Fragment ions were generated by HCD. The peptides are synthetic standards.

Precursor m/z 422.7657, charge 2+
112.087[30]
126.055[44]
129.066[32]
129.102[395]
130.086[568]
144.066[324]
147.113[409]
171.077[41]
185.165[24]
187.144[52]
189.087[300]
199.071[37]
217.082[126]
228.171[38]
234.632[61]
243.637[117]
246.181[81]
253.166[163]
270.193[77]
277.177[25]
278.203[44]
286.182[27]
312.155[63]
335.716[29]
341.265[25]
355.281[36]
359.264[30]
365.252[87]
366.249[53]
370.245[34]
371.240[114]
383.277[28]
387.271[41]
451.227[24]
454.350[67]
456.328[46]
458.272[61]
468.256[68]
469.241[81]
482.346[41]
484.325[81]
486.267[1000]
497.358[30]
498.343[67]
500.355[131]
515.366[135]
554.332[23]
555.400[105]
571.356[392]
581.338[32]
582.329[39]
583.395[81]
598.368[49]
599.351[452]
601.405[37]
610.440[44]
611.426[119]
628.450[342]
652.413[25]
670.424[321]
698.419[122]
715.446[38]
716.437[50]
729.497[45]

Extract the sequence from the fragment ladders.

Precursor (2+) at m/z 422.7657: neutral mass 843.517 Da.

With water plus a proton (19.018) as the starting point, the y ladder from the C-terminus reads:
y1 147.113: +128.095 = K
y2 246.181: +99.068 = V
y3 359.264: +113.083 = L/I
y4 515.366: +156.102 = R
y5 628.450: +113.084 = L/I
y6 729.497: +101.047 = T
Subtracting the last y ion from MH+: 115.03 = D

The b series is read from the N-terminus and starts from a proton (1.007):
b2 217.082: +216.075 = tentatively D + T, or E + S, order unknown
b4 486.267: +269.185 = tentatively L/I + R, order unknown
b5 599.351: +113.084 = L/I
b6 698.419: +99.068 = V
Last b -> MH+ - H2O (whole peptide): 128.09 = K

The peptide DTLRLVK is the match, with a theoretical mass of 843.518 Da. Telling L from I takes more than these masses.

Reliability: 0.99
Peaks accounted for:
ion	m/z
b4	486.267
y1-NH3	130.086
b5	599.351
y1	147.113
y1-H2O	129.102
a5	571.356
y5	628.450
a6	670.424
a2	189.087
y4	515.366
b2	217.082
b6	698.419
y5-NH3	611.426
b4^2+	243.637
TLR internal	371.240
y6^2+	365.252
TLRL internal	484.325
y2	246.181
b4-NH3	469.241
LR internal	270.193
b4-H2O	468.256
y4-NH3	498.343
b3-H2O	312.155
b4-H2O^2+	234.632
a4	458.272
y6	729.497
LRLV internal	482.346
b5-NH3	582.329
y2-H2O	228.171
b2-H2O	199.071
b5-H2O	581.338
y4-H2O	497.358
y3	359.264
imm. R-NH3	112.087
LRL internal	383.277